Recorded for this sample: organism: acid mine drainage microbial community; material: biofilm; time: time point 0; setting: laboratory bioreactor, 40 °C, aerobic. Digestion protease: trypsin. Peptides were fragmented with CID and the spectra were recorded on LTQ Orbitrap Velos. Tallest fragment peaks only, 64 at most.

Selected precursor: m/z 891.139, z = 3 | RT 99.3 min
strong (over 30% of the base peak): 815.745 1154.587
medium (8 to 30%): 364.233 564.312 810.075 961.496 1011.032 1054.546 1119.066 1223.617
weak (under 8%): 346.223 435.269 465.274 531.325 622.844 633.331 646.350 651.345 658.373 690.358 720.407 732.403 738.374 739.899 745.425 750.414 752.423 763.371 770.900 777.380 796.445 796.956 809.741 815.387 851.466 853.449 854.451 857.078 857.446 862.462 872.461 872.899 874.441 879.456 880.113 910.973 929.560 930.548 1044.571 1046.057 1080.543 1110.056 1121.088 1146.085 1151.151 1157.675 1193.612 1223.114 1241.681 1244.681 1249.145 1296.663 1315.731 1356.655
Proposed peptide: LIHAESVTNDLYASLDLAVDKLDR [almost certain]
Modifications: none
Elemental formula: C117H191N31O40
Calculated monoisotopic mass: 2670.3865 Da
Explained intensity: 78%
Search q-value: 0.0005
Measured neutral mass: 2670.395 Da
Identified fragments: y4 531.33; y5 +D 646.35; y6 +V 745.43; y8(2+) +LA 465.27; y9 +D 1044.57; y11 +SL 1244.68; y11(2+) 622.84; y12 +A 1315.73; y12(2+) 658.37; y13(2+) +Y 739.90; y14(2+) +L 796.45; y16(2+) +ND 910.97; y17(2+) +T 961.50; y18(2+) +V 1011.03; y19(2+) +S 1054.55; y20(2+) +E 1119.07; y21(2+) +A 1154.59; y22(2+) +H 1223.11; y22(3+) 815.75; b3 +LIH 364.23; b4 +A 435.27; b5 +E 564.31; b6 +S 651.35; b7 +V 750.41; b8 +T 851.47; b10 +ND 1080.54; b11 +L 1193.61; b23(2+) 1249.15; y20-H2O(2+) 1110.06; y21-NH3(2+) 1146.09; b3-H2O 346.22; b6-H2O 633.33; b7-H2O 732.40; y22(2+) M+1 1223.62